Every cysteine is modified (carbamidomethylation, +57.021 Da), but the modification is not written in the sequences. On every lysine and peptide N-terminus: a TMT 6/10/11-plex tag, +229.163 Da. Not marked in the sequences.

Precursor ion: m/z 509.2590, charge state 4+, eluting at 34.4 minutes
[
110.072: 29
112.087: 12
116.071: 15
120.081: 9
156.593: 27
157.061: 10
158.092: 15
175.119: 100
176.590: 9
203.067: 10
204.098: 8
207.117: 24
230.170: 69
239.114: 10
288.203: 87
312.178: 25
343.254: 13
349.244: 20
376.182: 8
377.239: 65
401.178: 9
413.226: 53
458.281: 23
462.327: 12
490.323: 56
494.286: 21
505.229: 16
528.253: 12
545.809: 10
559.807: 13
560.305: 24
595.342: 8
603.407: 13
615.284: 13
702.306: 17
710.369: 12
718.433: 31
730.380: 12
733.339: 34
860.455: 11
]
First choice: FIIN(+0.98)DREVSDSDTHR, probability 0.98
Monoisotopic mass: 2033.0017 Da; Precursor error: +2.6 ppm; Backbone bonds with an ion: 10 of 14; Protein's organism: Mus musculus; Precursor neutral mass: 2033.007 Da; Order not fixed by the main ion series: D5-E7, V8-D10
Peaks accounted for: 175.119: y1 | 230.170: cleaved tag | 377.239: b1 | 490.323: b2 | 413.226: y3 | 718.433: b4 | 110.072: immonium H | 156.593: y2²⁺ | 312.178: y2 | 207.117: y3²⁺ | 349.244: a1 | 158.092: y1-NH3 | 603.407: b3 | 615.284: y5 | 559.807: b7²⁺ | 710.369: b10²⁺ | 112.087: immonium R-NH3 | 462.327: a2 | 528.253: y4 | 203.067: int(SD) | 239.114: int(TH) | 401.178: int(DRE) | 120.081: immonium F

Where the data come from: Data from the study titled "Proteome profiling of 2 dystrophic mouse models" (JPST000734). The origin of the sample is Mus musculus. Sample conditions: strain: C57BL/6 background; material: tibialis anterior muscle; health: mixed: healthy and Duchenne muscular dystrophy models; time: 80 weeks of age; multiplexed genotypes: wild type, mdx, mdx52 (3 mice each); fraction: IEF fraction 29. Proteolysis was carried out with trypsin. Instrument = Q Exactive; fragmentation = HCD.